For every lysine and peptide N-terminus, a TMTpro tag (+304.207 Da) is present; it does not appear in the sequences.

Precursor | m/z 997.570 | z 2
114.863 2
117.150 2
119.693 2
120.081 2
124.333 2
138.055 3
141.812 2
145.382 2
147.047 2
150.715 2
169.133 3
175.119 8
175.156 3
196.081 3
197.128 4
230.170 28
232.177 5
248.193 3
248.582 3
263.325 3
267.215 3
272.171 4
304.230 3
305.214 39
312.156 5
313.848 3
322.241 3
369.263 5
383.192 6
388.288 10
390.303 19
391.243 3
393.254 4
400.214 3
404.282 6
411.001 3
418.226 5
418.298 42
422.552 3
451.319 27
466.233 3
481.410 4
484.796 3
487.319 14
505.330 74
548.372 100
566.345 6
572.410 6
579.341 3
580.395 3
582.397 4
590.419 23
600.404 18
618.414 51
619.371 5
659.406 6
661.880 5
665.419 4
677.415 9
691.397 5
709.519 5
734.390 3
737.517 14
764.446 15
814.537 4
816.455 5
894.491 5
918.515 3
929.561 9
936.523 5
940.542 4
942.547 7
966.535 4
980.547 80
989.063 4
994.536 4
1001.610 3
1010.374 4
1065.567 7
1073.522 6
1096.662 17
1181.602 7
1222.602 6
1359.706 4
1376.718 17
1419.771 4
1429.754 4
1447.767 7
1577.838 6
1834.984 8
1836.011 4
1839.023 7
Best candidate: ISIPVDATESEPK
Chance of being right: 99%
Not ruled out: none close
Monoisotopic mass: 1993.1229 Da; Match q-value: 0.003; Observed mass: 1993.125 Da; Order not fixed by the main ion series: P4-V5, T8-E9
Annotated peaks: y1 451.319, y2 548.372, y3 677.415, y4 764.446, y6 994.536, y7 1065.567, y10 1376.718, b1 418.298, b2 505.330, b3 618.414, b5 814.537, b6 929.561, y3-H2O 659.406, y10-NH3 1359.706, b2-H2O 487.319, b3-H2O 600.404, a1 390.303, a3 590.419, internal PV-CO 169.133, internal PV 197.128, internal PVD 312.156, internal PVDA 383.192, intact tag 305.214

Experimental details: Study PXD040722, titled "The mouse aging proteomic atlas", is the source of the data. Source organism: Mus musculus. Digested with trypsin. The instrument in this experiment was Orbitrap Fusion Lumos.